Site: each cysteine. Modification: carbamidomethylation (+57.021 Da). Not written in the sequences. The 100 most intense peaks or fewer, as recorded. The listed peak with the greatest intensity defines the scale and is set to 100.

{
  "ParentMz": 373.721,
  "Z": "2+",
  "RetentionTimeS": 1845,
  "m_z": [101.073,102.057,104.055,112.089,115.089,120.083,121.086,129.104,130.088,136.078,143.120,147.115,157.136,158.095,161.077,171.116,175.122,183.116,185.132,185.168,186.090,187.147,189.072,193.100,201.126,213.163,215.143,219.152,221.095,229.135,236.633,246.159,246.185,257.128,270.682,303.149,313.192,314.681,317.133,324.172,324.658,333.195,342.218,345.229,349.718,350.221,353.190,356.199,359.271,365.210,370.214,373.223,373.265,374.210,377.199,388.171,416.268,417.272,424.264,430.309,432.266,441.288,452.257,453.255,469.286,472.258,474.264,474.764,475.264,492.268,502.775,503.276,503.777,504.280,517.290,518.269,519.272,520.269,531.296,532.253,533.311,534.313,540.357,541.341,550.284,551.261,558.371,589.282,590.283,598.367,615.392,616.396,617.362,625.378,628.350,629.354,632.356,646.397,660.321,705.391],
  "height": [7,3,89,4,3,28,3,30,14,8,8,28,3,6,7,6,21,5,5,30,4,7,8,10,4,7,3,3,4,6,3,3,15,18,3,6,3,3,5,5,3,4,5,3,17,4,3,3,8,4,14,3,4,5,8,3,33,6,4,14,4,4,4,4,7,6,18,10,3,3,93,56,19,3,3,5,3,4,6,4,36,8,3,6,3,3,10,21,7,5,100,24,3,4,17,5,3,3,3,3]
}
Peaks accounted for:
147.115: y1 +K
246.185: y2 +V
359.271: y3 +L
430.309: y4 +A
558.371: y5 +Q
615.392: y6 +G
189.072: b2 +MG
317.133: b3 +Q
388.171: b4 +A
129.104: y1-H2O
130.088: y1-NH3
541.341: y5-NH3
598.367: y6-NH3
161.077: a2
365.210: parent-NH3^2+
257.128: internal-GQA
313.192: internal-QAL
370.214: internal-GQAL
101.073: Q immonium
104.055: M immonium
616.396: y6 isotope
Possible sequences:
* MGQALVK | 0.99
Formula: C32H59N9O9S
Monoisotopic mass: 745.4156 Da
Cleavages seen: 6 of 6
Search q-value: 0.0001
Protein: Elongation factor G (fusA, A0A1D2JVD7)
Position in protein: 421-427
Observed mass: 745.427 Da
Residues whose order the peaks leave open: none

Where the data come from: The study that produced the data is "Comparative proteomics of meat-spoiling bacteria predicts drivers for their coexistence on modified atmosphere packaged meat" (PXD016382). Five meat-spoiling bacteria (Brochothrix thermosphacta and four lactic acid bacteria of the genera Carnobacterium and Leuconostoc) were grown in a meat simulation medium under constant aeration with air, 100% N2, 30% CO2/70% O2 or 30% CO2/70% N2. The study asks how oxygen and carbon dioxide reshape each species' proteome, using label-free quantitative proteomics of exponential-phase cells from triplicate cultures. Enzyme used for proteolysis: trypsin. Fragment spectra were generated by HCD and measured on Q Exactive HF-X.